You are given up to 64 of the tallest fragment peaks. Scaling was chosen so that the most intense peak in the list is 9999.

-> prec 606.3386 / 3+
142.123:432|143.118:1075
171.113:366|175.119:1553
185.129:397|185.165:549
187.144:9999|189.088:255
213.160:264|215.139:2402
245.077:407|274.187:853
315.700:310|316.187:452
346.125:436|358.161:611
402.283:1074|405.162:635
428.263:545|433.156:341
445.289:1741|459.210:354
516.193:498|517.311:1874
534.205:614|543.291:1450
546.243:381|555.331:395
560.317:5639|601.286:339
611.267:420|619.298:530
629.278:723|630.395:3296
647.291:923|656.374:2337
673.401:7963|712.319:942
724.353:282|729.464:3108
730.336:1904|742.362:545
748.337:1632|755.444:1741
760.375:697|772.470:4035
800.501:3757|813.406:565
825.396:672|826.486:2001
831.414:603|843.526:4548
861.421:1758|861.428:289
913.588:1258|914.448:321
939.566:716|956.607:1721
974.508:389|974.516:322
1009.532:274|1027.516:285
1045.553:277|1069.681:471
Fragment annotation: 187.144: a2 | 673.401: y5 | 560.317: y4 | 772.470: y6 | 215.139: b2 | 656.374: y5-NH3 | 826.486: y7-NH3 | 861.421: b8 | 445.289: y3 | 755.444: y6-NH3 | 748.337: b7 | 175.119: y1 | 543.291: y4-NH3 | 143.118: internal-AV-CO | 274.187: y2 | 939.566: y8-NH3 | 405.162: internal-TSTD | 358.161: internal-DEL | 185.165: internal-VL-CO | 428.263: y3-NH3 | 619.298: b6 | 1069.681: y9 | 316.187: b3 | 346.125: internal-TDE | 245.077: internal-DE | 185.129: internal-LA | 974.508: b9 | 171.113: internal-AV | 459.210: internal-TDEL | 433.156: internal-STDE | 601.286: b6-H2O | 1045.553: b10 | 213.160: internal-VL | 189.088: internal-TS
Sequences that fit:
#1 TITSTDELLAVLDK(carb)VR [0.90]
Molecular formula: C78H137N21O28
Theoretical neutral mass: 1815.9942 Da
Mass error: -0.1 ppm
Intensity explained: 62%
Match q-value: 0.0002
Protein's organism: Enterobacter cloacae
Precursor neutral mass: 1815.994 Da
Order taken from the database: T1-I2, S4-D6

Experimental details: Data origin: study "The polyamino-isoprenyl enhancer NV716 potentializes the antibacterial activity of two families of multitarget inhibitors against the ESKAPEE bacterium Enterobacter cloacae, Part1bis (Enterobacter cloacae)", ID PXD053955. Species of origin: Enterobacter cloacae. Experimental condition: strain: ATCC 23355; material: cell lysate; extract: streptavidin enrichment of click-labelled proteins. Digestion enzyme: trypsin. For these measurements the instrument was Q Exactive Plus. Fragment peaks have been charge-reduced to 1+ wherever their charge could be determined.